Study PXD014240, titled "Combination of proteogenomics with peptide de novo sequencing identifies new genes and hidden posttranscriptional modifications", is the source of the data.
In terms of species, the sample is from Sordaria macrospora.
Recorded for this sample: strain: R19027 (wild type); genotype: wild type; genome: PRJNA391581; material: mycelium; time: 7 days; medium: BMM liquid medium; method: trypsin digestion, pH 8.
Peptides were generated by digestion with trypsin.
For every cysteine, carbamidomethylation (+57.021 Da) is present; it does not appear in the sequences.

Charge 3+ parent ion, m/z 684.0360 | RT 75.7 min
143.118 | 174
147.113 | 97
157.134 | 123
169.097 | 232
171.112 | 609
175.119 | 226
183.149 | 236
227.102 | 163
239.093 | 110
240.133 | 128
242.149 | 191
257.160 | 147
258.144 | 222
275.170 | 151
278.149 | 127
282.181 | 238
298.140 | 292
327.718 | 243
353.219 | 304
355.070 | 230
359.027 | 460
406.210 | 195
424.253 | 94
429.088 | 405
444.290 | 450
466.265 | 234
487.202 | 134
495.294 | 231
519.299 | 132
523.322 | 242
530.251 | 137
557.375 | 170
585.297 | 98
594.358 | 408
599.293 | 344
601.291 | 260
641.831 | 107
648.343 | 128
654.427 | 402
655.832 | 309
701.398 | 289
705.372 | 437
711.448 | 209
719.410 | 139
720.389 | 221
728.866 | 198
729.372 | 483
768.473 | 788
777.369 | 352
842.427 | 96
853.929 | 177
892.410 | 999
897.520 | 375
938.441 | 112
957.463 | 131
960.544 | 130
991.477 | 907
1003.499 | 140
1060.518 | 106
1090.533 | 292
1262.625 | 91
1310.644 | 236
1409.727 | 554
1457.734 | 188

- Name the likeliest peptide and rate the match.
  VAAPALAPPTAVVDEELMQK
Confidence: secure

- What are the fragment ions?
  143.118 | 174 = a2
147.113 | 97 = y1
157.134 | 123 = unknown
169.097 | 232 = unknown
171.112 | 609 = b2
175.119 | 226 = unknown
183.149 | 236 = unknown
227.102 | 163 = unknown
239.093 | 110 = unknown
240.133 | 128 = int. AAP
242.149 | 191 = b3
257.160 | 147 = y2-18
258.144 | 222 = y2-17
275.170 | 151 = y2
278.149 | 127 = unknown
282.181 | 238 = int. PAL
298.140 | 292 = unknown
327.718 | 243 = unknown
353.219 | 304 = int. APAL
355.070 | 230 = unknown
359.027 | 460 = unknown
406.210 | 195 = y3
424.253 | 94 = unknown
429.088 | 405 = unknown
444.290 | 450 = unknown
466.265 | 234 = int. PPTAV
487.202 | 134 = int. DEEL
495.294 | 231 = unknown
519.299 | 132 = y4
523.322 | 242 = b6
530.251 | 137 = unknown
557.375 | 170 = unknown
585.297 | 98 = unknown
594.358 | 408 = b7
599.293 | 344 = unknown
601.291 | 260 = unknown
641.831 | 107 = unknown
648.343 | 128 = y5
654.427 | 402 = unknown
655.832 | 309 = unknown
701.398 | 289 = unknown
705.372 | 437 = unknown
711.448 | 209 = unknown
719.410 | 139 = unknown
720.389 | 221 = unknown
728.866 | 198 = y13^2
729.372 | 483 = unknown
768.473 | 788 = unknown
777.369 | 352 = y6
842.427 | 96 = unknown
853.929 | 177 = unknown
892.410 | 999 = y7
897.520 | 375 = unknown
938.441 | 112 = unknown
957.463 | 131 = unknown
960.544 | 130 = b11
991.477 | 907 = y8
1003.499 | 140 = unknown
1060.518 | 106 = unknown
1090.533 | 292 = y9
1262.625 | 91 = y11
1310.644 | 236 = unknown
1409.727 | 554 = unknown
1457.734 | 188 = unknown

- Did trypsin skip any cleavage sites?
  None present.

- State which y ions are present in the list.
  y1, y2, y3, y4, y5, y6, y7, y8, y9, y11 and y13.

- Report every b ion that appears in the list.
  b2, b3, b6, b7 and b11.

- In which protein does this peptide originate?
  GTP-binding nuclear protein (SMACR_04844, A0A8S8ZV73), residues 172 to 191; the same sequence is also encoded elsewhere (other genes: 1).